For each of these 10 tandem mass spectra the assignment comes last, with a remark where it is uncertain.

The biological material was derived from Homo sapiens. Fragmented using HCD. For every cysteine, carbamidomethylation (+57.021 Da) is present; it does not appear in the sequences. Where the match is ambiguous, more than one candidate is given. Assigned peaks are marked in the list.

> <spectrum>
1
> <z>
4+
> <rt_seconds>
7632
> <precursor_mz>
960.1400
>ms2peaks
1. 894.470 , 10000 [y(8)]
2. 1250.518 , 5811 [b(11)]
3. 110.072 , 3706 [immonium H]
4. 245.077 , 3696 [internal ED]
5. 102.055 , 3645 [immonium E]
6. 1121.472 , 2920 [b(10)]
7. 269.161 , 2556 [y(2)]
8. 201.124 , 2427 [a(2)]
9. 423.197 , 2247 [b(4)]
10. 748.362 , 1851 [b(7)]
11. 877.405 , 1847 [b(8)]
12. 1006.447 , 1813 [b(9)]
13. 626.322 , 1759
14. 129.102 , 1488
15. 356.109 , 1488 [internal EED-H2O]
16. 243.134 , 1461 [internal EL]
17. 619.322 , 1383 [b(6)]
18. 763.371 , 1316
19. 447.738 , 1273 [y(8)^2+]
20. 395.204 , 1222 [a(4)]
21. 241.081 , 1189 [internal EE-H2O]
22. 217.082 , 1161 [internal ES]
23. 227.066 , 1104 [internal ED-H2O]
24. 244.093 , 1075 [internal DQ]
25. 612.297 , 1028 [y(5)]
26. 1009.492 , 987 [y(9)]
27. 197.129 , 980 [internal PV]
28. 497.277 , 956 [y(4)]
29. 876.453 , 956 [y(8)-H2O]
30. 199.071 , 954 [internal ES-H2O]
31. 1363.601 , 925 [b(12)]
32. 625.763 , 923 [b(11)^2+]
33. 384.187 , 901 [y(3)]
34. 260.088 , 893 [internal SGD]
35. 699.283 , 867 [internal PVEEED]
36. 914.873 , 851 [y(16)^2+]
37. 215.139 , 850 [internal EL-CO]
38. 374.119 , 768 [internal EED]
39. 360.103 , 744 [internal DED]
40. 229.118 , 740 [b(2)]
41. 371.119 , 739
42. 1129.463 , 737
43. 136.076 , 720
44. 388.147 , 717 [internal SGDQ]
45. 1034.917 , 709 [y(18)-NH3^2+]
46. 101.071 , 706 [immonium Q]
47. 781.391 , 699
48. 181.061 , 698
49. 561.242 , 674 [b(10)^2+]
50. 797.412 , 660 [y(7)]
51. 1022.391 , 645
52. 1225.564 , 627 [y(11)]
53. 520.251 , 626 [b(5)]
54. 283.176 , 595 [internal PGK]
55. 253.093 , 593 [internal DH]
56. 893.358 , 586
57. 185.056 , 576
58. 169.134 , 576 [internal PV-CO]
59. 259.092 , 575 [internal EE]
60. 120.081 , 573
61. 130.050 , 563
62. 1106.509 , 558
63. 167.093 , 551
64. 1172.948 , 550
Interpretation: DLGHPVEEEDELESGDQEDEDDESEDPGKDLDHI picked at isotope +1, probability 55%; or DLGHPVEEEDELESGDQ(deam)EDEDDESEDPGKDLDHI, probability 35%

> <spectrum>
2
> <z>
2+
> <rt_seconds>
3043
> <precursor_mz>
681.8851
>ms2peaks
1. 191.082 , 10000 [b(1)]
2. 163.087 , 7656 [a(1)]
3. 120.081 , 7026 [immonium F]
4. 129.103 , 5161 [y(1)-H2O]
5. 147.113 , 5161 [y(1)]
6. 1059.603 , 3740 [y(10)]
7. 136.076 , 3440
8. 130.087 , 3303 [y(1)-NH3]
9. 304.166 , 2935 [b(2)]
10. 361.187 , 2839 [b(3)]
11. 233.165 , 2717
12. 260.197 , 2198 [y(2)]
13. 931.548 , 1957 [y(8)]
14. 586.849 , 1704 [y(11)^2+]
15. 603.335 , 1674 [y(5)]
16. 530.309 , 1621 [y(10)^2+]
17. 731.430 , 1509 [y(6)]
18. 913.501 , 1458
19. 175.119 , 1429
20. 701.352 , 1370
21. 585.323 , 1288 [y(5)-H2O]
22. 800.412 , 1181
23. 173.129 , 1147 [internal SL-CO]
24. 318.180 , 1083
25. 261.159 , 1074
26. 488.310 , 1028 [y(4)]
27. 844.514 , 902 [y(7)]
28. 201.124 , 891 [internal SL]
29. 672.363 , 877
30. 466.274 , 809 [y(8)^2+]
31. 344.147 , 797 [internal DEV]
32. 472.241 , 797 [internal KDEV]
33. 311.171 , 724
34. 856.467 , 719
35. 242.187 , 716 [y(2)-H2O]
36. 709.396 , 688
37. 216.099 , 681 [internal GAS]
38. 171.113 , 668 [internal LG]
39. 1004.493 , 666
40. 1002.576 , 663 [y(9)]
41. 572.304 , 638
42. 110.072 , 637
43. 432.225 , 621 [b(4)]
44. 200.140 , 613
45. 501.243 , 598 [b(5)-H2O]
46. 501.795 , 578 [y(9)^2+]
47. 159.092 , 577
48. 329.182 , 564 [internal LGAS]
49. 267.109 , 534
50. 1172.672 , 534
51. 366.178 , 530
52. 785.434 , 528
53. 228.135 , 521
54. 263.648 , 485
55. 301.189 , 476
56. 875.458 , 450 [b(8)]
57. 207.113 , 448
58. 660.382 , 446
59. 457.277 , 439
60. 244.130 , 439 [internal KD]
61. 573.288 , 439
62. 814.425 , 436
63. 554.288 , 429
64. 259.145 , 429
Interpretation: (carb)-FLGASLKDEVLK, probability 99%

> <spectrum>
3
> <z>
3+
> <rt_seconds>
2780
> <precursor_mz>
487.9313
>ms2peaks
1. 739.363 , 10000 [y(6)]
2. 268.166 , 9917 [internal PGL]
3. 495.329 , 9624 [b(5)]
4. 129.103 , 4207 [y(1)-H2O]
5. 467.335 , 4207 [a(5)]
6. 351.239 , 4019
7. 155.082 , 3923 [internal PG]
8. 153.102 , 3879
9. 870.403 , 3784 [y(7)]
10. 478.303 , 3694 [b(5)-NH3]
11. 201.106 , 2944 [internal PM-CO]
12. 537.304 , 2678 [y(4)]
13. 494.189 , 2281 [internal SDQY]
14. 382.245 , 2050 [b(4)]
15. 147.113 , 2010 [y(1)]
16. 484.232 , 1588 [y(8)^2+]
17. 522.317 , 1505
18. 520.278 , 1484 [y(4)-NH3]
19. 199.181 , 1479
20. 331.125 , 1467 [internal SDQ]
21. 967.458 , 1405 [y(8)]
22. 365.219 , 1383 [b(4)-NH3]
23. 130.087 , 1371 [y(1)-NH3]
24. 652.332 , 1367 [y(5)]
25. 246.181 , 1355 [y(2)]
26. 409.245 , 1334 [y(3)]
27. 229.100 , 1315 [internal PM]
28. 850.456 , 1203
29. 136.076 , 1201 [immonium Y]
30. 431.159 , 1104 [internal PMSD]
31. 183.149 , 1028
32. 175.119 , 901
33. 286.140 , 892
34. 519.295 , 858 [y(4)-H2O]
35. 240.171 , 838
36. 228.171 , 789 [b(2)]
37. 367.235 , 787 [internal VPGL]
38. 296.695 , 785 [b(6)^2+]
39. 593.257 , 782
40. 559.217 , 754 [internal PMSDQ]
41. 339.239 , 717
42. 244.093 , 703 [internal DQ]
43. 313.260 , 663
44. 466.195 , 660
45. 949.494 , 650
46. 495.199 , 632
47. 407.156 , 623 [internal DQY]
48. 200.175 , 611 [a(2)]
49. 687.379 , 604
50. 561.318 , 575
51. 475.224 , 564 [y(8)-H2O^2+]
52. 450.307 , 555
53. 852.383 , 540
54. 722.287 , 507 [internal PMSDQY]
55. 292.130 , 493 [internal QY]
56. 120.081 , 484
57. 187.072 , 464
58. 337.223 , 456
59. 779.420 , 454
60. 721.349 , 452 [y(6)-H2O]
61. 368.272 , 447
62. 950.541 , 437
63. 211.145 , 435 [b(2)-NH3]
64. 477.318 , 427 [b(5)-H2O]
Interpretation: KVPGLPMSDQYVK, probability 99%

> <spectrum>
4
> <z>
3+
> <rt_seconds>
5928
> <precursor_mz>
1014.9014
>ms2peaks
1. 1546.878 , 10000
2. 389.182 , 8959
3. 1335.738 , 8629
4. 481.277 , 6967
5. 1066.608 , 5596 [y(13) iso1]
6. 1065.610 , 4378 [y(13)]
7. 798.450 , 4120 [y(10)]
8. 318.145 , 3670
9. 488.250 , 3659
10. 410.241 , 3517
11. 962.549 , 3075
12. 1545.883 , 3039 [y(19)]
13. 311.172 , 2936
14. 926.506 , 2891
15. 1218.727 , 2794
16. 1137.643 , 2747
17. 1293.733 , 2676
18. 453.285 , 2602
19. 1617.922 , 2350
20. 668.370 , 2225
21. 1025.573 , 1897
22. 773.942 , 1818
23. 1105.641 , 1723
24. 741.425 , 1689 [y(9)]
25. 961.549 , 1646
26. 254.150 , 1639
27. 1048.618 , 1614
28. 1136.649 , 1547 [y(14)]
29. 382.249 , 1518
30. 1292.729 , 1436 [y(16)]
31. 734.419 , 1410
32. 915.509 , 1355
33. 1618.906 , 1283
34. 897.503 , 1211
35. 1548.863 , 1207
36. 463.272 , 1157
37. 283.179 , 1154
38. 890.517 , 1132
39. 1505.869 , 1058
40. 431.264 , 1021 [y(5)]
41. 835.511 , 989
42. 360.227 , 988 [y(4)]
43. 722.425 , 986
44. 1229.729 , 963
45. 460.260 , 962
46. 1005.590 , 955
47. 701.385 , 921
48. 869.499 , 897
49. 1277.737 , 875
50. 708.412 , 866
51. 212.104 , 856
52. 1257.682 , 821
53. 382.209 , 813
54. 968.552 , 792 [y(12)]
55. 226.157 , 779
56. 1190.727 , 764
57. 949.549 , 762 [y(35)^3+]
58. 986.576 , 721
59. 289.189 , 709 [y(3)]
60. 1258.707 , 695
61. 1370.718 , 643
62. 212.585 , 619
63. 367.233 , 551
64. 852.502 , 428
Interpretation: (ac)-PGVGLAPGVGVAPGVGVAPGVGVAPGIGPGGVAAAAK, probability 90%

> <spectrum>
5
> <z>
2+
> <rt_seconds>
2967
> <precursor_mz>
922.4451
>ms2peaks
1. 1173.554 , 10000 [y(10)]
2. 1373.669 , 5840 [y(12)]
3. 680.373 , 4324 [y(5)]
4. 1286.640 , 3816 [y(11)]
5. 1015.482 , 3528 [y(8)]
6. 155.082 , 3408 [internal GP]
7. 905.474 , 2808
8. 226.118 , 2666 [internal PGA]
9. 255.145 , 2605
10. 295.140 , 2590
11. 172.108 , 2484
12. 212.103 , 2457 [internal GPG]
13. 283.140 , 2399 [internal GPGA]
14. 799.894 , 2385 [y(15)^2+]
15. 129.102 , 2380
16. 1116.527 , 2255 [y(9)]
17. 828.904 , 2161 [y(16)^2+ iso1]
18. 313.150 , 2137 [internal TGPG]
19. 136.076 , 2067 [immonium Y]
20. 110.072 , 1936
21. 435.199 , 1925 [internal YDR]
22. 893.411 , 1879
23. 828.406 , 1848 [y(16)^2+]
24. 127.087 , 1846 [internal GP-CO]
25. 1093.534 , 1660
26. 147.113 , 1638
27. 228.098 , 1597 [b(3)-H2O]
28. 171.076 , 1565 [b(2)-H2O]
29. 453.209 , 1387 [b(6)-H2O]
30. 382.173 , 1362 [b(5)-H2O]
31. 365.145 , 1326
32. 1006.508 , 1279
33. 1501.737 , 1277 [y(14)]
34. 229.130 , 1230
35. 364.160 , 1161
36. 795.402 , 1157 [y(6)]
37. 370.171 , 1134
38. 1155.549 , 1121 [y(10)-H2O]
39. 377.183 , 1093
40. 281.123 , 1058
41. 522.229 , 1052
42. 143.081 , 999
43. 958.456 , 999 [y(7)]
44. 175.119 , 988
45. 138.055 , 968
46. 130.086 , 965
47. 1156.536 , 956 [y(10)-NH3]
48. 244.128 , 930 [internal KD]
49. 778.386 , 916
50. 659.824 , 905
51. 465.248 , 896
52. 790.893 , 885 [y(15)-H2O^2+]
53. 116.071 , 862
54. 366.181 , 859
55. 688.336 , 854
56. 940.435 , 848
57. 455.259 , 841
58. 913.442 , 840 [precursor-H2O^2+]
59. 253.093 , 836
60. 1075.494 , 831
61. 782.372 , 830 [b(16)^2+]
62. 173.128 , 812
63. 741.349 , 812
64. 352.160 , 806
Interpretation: STGPGASLGTGYDRKDYV, probability 99%

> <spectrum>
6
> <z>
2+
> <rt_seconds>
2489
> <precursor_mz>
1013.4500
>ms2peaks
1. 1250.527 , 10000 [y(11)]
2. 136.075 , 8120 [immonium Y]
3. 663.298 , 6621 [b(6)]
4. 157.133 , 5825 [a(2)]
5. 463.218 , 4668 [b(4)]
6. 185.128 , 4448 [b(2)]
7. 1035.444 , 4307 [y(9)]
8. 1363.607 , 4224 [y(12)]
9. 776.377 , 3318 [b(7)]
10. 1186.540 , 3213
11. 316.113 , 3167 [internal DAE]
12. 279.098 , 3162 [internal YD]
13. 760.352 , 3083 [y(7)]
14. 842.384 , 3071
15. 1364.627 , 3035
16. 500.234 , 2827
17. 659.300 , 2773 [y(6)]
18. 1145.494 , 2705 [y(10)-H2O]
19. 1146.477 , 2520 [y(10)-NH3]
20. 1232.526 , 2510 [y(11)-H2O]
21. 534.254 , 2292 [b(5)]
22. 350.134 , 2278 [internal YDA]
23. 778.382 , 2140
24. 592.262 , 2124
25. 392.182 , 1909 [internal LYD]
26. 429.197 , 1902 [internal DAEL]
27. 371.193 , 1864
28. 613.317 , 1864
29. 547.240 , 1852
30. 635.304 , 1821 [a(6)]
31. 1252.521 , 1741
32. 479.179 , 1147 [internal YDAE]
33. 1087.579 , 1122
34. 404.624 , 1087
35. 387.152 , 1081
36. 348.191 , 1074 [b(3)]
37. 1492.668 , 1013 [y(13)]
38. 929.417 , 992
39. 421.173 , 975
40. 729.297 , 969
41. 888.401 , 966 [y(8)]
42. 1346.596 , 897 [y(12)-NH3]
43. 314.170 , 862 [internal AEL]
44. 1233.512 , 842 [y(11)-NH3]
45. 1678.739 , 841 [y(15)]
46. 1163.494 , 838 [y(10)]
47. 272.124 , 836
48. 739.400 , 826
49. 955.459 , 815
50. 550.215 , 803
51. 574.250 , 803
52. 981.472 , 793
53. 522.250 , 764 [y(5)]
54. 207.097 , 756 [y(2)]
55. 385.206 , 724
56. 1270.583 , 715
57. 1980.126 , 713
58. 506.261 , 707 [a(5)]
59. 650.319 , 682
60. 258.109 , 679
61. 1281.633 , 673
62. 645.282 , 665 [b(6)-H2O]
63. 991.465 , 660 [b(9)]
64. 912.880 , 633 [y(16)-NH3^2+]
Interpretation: ALYDAELSQM(ox)QTHISDTS, probability 90%

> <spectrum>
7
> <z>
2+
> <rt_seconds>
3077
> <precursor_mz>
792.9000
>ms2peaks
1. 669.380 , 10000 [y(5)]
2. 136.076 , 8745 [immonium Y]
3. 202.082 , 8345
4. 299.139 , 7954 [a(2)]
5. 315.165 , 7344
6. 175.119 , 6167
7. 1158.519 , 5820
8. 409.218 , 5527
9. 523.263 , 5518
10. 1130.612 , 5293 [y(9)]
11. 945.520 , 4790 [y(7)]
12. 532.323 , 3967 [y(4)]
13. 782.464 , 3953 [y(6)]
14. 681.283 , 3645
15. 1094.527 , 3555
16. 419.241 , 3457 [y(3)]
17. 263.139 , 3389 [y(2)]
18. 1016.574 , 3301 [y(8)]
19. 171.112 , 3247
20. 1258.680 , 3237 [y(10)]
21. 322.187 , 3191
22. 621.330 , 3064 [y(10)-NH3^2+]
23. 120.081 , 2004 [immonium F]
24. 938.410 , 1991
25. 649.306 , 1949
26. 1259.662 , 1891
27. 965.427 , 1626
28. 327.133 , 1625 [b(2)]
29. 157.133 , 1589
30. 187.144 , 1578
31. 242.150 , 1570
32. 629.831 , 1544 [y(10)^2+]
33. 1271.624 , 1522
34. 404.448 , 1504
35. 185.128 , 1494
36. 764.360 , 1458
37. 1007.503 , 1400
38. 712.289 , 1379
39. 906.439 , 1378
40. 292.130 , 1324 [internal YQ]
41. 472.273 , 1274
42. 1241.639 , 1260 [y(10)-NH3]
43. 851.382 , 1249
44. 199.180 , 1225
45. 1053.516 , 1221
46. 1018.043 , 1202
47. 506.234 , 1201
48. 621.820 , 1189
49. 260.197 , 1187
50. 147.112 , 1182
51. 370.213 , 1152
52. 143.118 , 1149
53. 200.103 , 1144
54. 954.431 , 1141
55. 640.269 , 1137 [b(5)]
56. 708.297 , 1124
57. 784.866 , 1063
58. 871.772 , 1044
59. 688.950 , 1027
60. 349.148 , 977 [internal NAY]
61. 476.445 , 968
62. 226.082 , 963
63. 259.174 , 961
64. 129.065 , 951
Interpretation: YYQNAYLHLRPF, probability 99%

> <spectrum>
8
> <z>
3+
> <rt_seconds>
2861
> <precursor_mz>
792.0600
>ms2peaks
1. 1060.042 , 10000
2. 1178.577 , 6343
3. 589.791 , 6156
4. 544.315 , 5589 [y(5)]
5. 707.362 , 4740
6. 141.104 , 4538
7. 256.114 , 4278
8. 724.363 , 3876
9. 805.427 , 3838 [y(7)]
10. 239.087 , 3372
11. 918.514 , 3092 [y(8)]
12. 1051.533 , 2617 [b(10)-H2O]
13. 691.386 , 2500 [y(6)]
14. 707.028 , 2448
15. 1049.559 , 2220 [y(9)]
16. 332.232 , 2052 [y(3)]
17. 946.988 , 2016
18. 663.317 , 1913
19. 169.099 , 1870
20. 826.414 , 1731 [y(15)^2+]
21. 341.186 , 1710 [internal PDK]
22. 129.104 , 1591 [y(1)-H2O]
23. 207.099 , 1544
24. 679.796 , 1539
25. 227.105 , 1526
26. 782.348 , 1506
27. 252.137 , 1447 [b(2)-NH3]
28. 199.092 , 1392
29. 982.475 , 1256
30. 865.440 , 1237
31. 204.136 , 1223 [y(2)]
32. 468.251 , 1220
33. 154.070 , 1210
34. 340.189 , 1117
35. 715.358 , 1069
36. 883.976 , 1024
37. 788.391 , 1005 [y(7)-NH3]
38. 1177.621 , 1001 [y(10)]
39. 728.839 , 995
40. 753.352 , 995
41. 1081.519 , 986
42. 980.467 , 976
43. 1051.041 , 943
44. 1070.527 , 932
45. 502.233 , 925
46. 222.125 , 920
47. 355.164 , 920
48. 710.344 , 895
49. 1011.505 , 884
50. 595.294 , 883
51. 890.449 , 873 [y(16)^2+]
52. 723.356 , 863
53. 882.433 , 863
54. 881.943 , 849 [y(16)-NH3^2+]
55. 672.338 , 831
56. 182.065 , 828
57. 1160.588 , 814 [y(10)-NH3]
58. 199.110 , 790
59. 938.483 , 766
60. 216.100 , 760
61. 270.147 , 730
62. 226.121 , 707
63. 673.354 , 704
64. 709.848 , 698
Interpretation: (carb)-PKTPQQTSASQQMLNFPDKGK, probability 90%

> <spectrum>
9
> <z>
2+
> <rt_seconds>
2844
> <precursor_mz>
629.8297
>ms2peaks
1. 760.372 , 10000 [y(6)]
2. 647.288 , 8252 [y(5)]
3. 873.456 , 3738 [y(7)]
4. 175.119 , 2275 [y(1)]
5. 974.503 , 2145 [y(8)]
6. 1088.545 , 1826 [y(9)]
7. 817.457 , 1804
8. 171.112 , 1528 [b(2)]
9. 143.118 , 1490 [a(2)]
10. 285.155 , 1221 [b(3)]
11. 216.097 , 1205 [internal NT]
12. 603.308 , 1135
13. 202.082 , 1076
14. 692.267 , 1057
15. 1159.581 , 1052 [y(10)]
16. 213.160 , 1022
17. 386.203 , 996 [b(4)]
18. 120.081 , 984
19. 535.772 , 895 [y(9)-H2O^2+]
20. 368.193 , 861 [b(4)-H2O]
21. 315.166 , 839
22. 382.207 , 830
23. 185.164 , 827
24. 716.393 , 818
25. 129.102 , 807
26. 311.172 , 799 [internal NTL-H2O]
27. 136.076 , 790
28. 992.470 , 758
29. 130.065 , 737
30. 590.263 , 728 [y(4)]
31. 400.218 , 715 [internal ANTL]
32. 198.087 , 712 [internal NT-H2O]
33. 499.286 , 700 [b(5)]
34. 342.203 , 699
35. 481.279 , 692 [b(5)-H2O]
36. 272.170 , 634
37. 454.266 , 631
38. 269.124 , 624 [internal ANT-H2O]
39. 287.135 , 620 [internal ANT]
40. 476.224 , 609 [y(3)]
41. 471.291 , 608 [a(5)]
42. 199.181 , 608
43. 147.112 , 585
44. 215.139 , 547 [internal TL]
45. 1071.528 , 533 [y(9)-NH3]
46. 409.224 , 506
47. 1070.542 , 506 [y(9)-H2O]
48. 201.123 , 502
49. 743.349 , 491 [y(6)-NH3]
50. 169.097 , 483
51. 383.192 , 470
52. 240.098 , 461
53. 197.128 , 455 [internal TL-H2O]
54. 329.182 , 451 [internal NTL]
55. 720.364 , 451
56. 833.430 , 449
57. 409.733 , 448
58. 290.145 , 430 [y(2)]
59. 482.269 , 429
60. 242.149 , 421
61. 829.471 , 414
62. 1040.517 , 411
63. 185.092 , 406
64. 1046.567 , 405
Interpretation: VANTLIGNWDR, probability 99%

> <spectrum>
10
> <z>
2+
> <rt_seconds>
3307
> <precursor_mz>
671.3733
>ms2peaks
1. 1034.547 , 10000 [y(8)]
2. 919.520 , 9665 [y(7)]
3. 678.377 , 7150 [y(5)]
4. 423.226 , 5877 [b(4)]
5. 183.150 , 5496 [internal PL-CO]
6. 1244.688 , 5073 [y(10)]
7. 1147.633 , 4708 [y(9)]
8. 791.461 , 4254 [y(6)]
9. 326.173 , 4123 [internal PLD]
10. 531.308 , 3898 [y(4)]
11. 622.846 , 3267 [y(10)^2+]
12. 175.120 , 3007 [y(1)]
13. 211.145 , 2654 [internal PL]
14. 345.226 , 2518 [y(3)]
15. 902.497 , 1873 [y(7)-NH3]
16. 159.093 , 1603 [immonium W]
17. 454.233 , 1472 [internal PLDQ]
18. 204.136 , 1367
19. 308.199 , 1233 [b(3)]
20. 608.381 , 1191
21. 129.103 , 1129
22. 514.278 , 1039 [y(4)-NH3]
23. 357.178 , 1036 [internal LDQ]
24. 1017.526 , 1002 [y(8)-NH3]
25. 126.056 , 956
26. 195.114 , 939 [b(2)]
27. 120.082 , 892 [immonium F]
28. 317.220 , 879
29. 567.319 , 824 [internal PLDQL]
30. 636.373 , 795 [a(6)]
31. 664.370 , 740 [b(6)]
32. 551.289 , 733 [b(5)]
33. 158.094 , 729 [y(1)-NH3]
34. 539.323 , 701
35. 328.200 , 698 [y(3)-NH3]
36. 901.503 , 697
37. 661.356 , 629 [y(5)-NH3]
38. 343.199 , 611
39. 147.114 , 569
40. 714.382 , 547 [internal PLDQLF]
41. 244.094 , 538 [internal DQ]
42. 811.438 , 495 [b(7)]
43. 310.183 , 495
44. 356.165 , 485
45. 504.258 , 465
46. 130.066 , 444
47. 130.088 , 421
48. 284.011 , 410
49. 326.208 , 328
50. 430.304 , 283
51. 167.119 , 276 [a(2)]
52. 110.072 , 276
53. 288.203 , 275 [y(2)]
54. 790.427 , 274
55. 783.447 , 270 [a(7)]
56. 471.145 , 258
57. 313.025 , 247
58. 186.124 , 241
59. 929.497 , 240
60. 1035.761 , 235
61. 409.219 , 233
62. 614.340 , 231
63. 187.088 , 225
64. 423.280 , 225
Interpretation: PPLDQLFWGLR, probability 99%